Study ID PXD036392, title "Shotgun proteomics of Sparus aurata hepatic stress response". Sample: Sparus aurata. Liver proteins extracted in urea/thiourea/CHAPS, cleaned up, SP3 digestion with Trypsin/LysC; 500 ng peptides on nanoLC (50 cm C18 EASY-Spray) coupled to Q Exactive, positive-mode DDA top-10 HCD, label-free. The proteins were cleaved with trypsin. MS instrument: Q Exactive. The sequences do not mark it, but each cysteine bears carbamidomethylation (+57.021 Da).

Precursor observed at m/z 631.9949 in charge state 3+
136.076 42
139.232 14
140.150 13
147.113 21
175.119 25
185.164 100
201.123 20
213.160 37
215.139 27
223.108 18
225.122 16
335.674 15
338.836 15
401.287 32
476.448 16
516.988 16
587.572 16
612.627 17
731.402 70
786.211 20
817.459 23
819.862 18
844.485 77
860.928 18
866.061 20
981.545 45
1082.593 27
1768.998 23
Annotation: 175.119 -> y1, 401.287 -> y3, 731.402 -> y7, 844.485 -> y8, 981.545 -> y9, 1082.593 -> y10, 213.160 -> b2, 185.164 -> a2, 201.123 -> internal-LS, 136.076 -> Imm-Y
Proposed peptides:
#1 IVEGYSYTHLSAGDLLR (prob. 90%)
Modified residues: none
Calculated monoisotopic mass: 1892.9632 Da
Backbone bonds with an ion: 7 of 16
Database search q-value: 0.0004
Species: Sparus aurata
Precursor neutral mass: 1892.963 Da
Order not shown by the fragments: I1-V2, E3-Y7, S11-D14